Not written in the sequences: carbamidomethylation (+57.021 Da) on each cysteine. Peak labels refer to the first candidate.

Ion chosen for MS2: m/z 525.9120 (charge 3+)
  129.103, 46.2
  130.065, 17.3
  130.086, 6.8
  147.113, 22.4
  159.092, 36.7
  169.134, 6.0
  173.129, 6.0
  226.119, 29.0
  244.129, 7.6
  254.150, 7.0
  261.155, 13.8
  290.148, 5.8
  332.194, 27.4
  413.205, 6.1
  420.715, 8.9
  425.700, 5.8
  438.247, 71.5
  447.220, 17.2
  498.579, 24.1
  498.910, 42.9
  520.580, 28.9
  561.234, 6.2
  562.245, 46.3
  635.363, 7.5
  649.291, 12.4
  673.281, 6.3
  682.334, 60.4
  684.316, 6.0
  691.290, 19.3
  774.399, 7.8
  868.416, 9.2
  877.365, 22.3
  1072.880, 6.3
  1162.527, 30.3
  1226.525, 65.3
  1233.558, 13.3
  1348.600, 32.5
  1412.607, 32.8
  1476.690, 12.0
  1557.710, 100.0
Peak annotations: y1-18 (129.103) | y1-17 (130.086) | y1 (147.113) | imm W (159.092) | y2-17 (244.129) | y2 (261.155) | y3 (332.194) | b4-17 (438.247) | y4 (447.220) | y9^2+ (561.234) | y5 (562.245) | b6-64 (635.363) | b11-18^2+ (649.291) | y6-18 (673.281) | b6-17 (682.334) | y6 (691.290) | b7-17 (868.416) | y7 (877.365) | b10-18 (1226.525)
Peptide call: QGIRPM(ox)WEDDANK
Probability correct: 99%
Also possible: none
Molecular formula: C66H102N20O23S
Calculated monoisotopic mass: 1574.7147 Da
Cleavages seen: 8 of 12
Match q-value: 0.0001
Residues whose order the peaks leave open: Q1-R4, P5-M6

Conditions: The study's record names Spodoptera frugiperda and Trichoplusia ni. Sample conditions: strain: High Five; material: cells; extract: tryptic peptides, high pH reversed-phase prefractionated; method: MaxQuant Andromeda peak list, HCD FTMS. Digestion was done with trypsin. Multiply charged fragments may be listed at their singly charged m/z, since the data were charge-deconvoluted.